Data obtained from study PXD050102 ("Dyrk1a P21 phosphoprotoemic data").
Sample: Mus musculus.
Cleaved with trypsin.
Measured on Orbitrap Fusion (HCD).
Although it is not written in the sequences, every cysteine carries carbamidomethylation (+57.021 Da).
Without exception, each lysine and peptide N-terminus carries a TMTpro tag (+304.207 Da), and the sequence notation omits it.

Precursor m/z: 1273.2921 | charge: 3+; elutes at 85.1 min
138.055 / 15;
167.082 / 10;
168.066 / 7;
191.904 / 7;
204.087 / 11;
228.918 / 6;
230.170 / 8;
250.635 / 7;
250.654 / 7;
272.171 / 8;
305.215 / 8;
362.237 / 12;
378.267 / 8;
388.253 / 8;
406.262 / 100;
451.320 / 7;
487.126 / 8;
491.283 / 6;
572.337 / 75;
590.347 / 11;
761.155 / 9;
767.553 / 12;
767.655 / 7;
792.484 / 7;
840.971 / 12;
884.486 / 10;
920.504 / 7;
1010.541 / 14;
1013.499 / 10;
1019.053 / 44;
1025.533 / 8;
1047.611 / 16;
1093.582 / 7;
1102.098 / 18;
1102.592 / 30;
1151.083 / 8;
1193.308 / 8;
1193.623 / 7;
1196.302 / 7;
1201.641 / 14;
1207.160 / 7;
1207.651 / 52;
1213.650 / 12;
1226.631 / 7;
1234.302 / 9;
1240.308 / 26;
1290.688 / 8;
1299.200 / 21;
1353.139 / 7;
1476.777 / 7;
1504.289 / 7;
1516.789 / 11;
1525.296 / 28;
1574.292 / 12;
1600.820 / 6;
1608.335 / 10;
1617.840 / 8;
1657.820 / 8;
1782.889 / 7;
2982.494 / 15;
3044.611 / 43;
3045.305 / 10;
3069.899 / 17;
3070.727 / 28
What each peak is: y2 +PR at 272.171, y7 at 792.484, y10 +PAS at 1047.611, y16++ at 840.971, y17++ +S at 884.486, y20++ +PTA at 1019.053, y22++ +PS[Phospho] at 1151.083, y30++ at 1574.292, b1 +T at 406.262, y20-NH3++ at 1010.541, y22-H3PO4++ at 1102.098, y24-H3PO4++ at 1207.160, y26-H3PO4++ at 1299.200, y29-H3PO4++ at 1476.777, y30-H3PO4++ at 1525.296, b3-H3PO4 at 572.337, a1 at 378.267, prec-H3PO4+++ at 1240.308, intact tag at 305.215, y22-H3PO4++ 13C at 1102.592
Best hit: TPS[Phospho]PPEEPSPLPS[Phospho]PTASPNHTLAPASPAPVRPR picked at isotope +1
Match probability: 0.85
Competing matches: something else (confidence 0.15)
Formula: C156[13C]7H261N43[15N]2O56P2; Intensity explained: 48%; Bond coverage: 9 of 32; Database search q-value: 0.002; Precursor neutral mass: 3816.854 Da (M+1 peak)